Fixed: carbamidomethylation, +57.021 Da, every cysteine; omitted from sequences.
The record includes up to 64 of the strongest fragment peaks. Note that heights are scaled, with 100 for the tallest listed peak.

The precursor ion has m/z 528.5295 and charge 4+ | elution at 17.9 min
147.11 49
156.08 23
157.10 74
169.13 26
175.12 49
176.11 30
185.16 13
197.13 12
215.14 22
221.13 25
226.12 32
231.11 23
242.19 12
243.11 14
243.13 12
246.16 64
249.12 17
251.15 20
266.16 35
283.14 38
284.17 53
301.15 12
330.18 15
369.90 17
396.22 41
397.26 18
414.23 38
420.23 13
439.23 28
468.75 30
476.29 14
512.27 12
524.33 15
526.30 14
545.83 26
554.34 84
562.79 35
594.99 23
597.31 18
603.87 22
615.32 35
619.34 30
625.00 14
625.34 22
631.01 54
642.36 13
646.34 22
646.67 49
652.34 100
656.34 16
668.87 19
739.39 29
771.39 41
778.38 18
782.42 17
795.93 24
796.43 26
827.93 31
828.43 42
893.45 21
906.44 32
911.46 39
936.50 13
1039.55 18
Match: GVGDKLNQM[+15.9949]LKEQQELHK (almost certain)
Modified residues: oxidation on M9 | Calculated mass: 2110.0841 Da | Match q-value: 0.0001 | Species: Aliivibrio salmonicida | Order not shown by the fragments: G1-V2, G3-D4, N7-L10
Assignments: 147.11 (y1) | 157.10 (b2) | 176.11 (y4^3) | 266.16 (y2-H2O) | 284.17 (y2) | 301.15 (internal GDK) | 397.26 (y3) | 414.23 (internal GDKL) | 439.23 (b5-H2O) | 526.30 (y4) | 594.99 (y14^3) | 652.34 (y16^3) | 656.34 (b12-H2O^2) | 739.39 (y12-CH4SO^2) | 771.39 (y12^2) | 782.42 (y6) | 795.93 (y13-CH4SO^2) | 796.43 (y13-CH4SO^2 iso1) | 827.93 (y13^2) | 828.43 (y13^2 iso1) | 893.45 (y7-H2O) | 911.46 (y7) | 1039.55 (y8)

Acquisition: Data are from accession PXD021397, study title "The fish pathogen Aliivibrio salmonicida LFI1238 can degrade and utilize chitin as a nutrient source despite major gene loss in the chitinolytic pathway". Taxon: Aliivibrio salmonicida LFI1238. The sample: strain: LFI1238; medium: minimal medium with 1% beta-chitin as sole carbon source; time: mid-exponential phase. The sample was digested using trypsin. Data were collected with HCD fragmentation on Q Exactive.